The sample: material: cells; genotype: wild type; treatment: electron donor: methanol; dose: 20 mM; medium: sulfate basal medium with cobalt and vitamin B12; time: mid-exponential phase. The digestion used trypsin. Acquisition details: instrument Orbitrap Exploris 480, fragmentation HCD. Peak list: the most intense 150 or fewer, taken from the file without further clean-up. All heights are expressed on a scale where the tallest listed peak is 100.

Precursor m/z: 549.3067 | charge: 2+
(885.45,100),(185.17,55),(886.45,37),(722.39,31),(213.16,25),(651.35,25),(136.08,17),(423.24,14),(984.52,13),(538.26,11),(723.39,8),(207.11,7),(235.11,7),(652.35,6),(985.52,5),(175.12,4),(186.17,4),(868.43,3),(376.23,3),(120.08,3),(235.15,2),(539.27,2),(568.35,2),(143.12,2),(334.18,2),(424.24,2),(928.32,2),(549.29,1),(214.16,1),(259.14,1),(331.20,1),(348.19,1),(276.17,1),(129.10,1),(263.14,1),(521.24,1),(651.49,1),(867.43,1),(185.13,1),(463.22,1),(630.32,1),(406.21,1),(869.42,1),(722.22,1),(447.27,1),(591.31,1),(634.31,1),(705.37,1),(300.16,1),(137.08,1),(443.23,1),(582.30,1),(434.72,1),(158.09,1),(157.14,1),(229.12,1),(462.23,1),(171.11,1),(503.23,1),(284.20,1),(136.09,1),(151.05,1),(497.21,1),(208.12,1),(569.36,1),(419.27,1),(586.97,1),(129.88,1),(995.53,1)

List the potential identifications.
{"IVYALDFTR": 0.99}

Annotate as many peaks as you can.
F immonium = 120.08; Y immonium = 136.08; Y immonium iso1 = 137.08; y1-NH3 = 158.09; y1 = 175.12; a2 = 185.17; a2 iso1 = 186.17; int. YA-CO = 207.11; int. YA-CO iso1 = 208.12; b2 = 213.16; b2 iso1 = 214.16; int. LD = 229.12; int. YA = 235.11; int. VY-CO = 235.15; y2-NH3 = 259.14; int. VY = 263.14; y2 = 276.17; int. VYA = 334.18; int. YAL = 348.19; b3 = 376.23; y3-NH3 = 406.21; y3 = 423.24; y3 iso1 = 424.24; y7-NH3 2+ = 434.72; y7 2+ = 443.23; int. YALD = 463.22; y4-NH3 = 521.24; y4 = 538.26; y4 iso1 = 539.27; y5 = 651.35; y5 iso1 = 652.35; y6 = 722.39; y6 iso1 = 723.39; y7-H2O = 867.43; y7-NH3 = 868.43; y7-NH3 iso1 = 869.42; y7 = 885.45; y7 iso1 = 886.45; y8 = 984.52; y8 iso1 = 985.52

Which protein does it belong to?
Pilus assembly protein PilZ (C3Y92_10685, A0A4P6HQS2, Solidesulfovibrio carbinolicus), residues 139 to 147.

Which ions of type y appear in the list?
y1, y2, y3, y4, y5, y6, y7 and y8.